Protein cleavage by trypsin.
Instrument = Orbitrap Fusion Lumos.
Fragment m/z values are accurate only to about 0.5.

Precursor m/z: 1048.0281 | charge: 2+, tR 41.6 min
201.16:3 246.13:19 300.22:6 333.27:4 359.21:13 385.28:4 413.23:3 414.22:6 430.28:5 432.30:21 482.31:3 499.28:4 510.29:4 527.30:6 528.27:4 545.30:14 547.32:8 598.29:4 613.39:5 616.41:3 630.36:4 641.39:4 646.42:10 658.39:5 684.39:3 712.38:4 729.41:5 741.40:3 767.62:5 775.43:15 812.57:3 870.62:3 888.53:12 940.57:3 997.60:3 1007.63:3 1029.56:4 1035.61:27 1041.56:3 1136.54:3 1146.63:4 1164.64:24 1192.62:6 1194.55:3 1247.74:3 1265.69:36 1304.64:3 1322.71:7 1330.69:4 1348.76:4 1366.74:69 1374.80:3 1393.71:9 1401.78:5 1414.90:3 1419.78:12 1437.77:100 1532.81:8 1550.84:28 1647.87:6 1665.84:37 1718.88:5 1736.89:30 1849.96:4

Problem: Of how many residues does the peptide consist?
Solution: The peptide has 19 residues.

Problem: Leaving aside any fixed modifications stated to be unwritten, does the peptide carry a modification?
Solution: No, none.

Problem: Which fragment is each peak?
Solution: 333.27 is y3 +GTR, 432.30 is y4 +V, 547.32 is y5 +D, 646.42 is y6 +V, 775.43 is y7 +E, 888.53 is y8 +I, 1035.61 is y9 +F, 1164.64 is y10 +E, 1265.69 is y11 +T, 1366.74 is y12 +T, 1437.77 is y13 +A, 1550.84 is y14 +I, 1665.84 is y15 +D, 1736.89 is y16 +A, 1849.96 is y17 +I, 246.13 is b2 +MN, 359.21 is b3 +I, 430.28 is b4 +A, 545.30 is b5 +D, 658.39 is b6 +I, 729.41 is b7 +A, 414.22 is y4-H2O, 870.62 is y8-H2O, 1146.63 is y10-H2O, 1247.74 is y11-H2O, 1348.76 is y12-H2O, 1419.78 is y13-H2O, 1532.81 is y14-H2O, 1647.87 is y15-H2O, 1718.88 is y16-H2O, 413.23 is b4-NH3, 527.30 is b5-H2O, 641.39 is b6-NH3, 712.38 is b7-NH3, 812.57 is b8-H2O, 630.36 is a6

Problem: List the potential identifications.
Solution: MNIADIATTEFIEVDVGTR
Confidence: probable, 90%

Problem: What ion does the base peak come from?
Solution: m/z 1437.77 = y13; the last 13 residues (ATTEFIEVDVGTR), charge 1+.